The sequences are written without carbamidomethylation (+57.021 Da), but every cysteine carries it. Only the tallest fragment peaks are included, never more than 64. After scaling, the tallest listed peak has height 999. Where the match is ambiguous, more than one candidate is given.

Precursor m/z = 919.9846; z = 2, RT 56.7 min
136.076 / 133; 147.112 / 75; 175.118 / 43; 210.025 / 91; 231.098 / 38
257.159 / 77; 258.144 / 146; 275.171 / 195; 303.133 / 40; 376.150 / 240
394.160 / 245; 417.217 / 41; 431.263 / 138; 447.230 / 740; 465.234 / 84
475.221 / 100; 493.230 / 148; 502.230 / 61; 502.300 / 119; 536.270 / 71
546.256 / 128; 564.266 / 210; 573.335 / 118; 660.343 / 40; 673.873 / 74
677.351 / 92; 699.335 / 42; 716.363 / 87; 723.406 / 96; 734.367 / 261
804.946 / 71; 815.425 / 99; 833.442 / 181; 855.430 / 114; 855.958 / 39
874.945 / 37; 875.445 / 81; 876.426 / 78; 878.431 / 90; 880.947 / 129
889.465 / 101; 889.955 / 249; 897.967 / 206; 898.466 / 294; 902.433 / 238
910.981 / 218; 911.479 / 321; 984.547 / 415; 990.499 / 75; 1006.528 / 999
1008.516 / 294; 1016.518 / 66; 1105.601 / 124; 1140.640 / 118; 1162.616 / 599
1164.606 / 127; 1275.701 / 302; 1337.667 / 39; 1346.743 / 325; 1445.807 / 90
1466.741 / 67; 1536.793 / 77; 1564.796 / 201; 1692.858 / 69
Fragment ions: no ion series assigned
Candidate: no peptide assigned

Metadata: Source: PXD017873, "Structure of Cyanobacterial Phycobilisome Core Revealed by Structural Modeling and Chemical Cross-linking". Sample from Synechocystis sp. PCC 6803 substr. GT-S. Experimental condition: treatment: BS3 chemical cross-linking. Digestion was done with trypsin. The measurements were made on Q Exactive HF.